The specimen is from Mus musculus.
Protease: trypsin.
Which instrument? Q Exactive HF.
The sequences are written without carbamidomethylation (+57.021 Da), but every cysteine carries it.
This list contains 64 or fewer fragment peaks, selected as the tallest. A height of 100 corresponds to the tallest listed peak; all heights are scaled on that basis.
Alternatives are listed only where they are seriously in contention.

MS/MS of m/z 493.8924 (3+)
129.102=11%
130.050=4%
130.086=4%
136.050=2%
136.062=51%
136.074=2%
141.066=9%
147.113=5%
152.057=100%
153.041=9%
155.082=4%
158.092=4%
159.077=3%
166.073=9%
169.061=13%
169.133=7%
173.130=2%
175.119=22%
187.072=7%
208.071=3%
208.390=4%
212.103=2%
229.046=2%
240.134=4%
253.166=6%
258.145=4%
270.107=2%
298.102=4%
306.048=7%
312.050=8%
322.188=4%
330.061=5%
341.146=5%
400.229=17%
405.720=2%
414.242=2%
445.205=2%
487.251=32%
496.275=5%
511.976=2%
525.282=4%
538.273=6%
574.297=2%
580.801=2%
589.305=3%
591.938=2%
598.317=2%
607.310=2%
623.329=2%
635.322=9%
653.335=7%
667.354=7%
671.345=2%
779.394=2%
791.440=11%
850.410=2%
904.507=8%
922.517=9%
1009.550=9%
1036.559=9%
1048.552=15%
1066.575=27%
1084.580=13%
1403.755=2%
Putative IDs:
* EGEGS[Phospho]LRPSSPQR | 0.70
* EGEGSLRPSS[Phospho]PQR | 0.25
Source protein: Probable ATP-dependent RNA helicase DDX59 (Ddx59, Q9DBN9); Position in protein: 141-153; Species: Mus musculus
Fragment assignments (top candidate):
158.092 → y1-NH3
159.077 → a2
169.061 → b2-H2O
175.119 → y1
187.072 → b2
298.102 → b3-H2O
400.229 → y3
405.720 → y7-NH3(2+)
574.297 → y5
598.317 → y11-H3PO4(2+)
653.335 → y6-H2O
671.345 → y6
922.517 → y8-H2O
1009.550 → y9-H3PO4
1066.575 → y10-H3PO4